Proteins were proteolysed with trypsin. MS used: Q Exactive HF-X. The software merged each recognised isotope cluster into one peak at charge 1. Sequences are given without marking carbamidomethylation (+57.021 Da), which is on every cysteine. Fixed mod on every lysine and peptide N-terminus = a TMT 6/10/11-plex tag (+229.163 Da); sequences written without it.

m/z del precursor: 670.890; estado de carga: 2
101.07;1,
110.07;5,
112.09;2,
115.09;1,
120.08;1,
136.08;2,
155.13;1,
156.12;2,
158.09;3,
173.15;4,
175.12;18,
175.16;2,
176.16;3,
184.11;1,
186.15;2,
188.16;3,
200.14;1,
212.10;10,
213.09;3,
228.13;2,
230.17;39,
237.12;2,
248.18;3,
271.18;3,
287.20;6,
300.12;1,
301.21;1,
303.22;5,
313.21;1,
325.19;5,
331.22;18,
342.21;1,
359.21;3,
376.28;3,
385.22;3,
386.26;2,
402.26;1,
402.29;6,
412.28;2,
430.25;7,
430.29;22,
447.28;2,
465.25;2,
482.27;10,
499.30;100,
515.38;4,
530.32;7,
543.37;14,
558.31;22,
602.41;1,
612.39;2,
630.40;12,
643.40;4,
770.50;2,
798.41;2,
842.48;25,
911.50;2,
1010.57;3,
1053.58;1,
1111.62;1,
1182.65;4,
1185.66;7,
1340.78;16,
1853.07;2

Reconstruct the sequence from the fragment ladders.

The neutral mass of the precursor (m/z 670.890, 2+) is 1339.765 Da.

y ions, from the C-terminus, starting at water plus a proton (19.018):
y1 175.12: +156.10 = R
y? 499.30: +324.18 = a gap, not read here
y? 798.41: +299.11 = a gap, not read here
y? 911.50: +113.09 = L/I
y? 1010.57: +99.07 = V
What is left from the last y ion to MH+: 330.20 = T with the terminal +229.16

Reading the b ions from the N-terminus, with a proton (1.007) as the start:
b1 331.22: +330.21 = T with the terminal +229.16
b2 430.29: +99.07 = V
b3 543.37: +113.08 = L/I
b4 630.40: +87.03 = S
b6 842.48: +212.08 = a gap that fits D + P (order open)
b8 1053.58: +211.10 = a gap that fits N + P (order open)
What remains between the final b ion and the whole peptide (MH+, less water)? 269.18 = a gap that fits L/I + R (order open)

Between the cleavages of b 1053.58 and y 175.12, by the precursor mass: 113.08 = L/I

Putting the steps together: TVLS[212.08][211.10]LR. This is not a full sequence. L is written for L/I.

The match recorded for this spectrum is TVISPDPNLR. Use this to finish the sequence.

- PD: calculated 212.080, observed 212.08
- PN: calculated 211.096, observed 211.10
The whole peptide comes to 1339.766 Da, against 1339.765 measured.

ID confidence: confident, 99%
Matched peaks:
175.12  y(1)
499.30  y(4)
798.41  y(7)
911.50  y(8)
1010.57  y(9)
331.22  b(1)
430.29  b(2)
543.37  b(3)
630.40  b(4)
842.48  b(6)
1053.58  b(8)
158.09  y(1)-NH3
271.18  y(2)-NH3
385.22  y(3)-NH3
482.27  y(4)-NH3
412.28  b(2)-H2O
612.39  b(4)-H2O
303.22  a(1)
402.29  a(2)
515.38  a(3)
602.41  a(4)
1340.78  parent
184.11  int. PN-CO
200.14  int. NL-CO
212.10  int. PN
213.09  int. PD
228.13  int. NL
300.12  int. SPD
325.19  int. PNL
112.09  immonium R-NH3
230.17  whole tag